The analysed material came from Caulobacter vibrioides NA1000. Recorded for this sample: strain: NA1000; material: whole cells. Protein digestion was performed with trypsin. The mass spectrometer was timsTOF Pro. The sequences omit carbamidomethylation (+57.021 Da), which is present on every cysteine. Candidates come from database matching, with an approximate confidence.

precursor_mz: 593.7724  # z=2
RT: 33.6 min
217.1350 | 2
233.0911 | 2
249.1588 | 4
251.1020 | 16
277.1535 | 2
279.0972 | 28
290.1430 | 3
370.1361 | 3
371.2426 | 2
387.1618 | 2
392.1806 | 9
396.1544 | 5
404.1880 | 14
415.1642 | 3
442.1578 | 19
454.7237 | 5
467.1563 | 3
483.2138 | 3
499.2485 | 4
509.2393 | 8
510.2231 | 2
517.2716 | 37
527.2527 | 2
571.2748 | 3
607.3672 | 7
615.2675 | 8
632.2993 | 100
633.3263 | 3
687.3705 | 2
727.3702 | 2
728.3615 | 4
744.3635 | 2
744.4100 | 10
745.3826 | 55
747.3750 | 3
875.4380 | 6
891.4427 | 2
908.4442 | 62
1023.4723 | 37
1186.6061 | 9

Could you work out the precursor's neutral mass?
1185.530 Da, i.e. (m/z − 1.00728) × 2.

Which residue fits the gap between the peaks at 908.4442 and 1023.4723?
The residue matching the gap of 115.0281 is aspartate (D), residue mass 115.0269.

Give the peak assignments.
249.16 int YL-CO
251.10 a2
277.15 int YL
279.10 b2
290.14 y2
387.16 y3-NH3
392.18 int DYL
404.19 y3
442.16 b3
454.72 y7++
517.27 y4
615.27 y5-NH3
632.30 y5
727.37 y6-H2O
728.36 y6-NH3
745.38 y6
908.44 y7
1023.47 y8

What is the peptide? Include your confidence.
YDYLDLNDR
Certainty: 99%

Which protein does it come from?
Uncharacterized protein CC_0911 (CC_0911, P33976), residues 426 to 434.

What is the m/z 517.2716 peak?
The ion y4 gives the peak at m/z 517.2716; it corresponds to the last 4 residues (LNDR), charge 1+.

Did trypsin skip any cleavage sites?
No, none.

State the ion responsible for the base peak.
The ion y5 gives the peak at m/z 632.2993; it corresponds to the last 5 residues (DLNDR), charge 1+.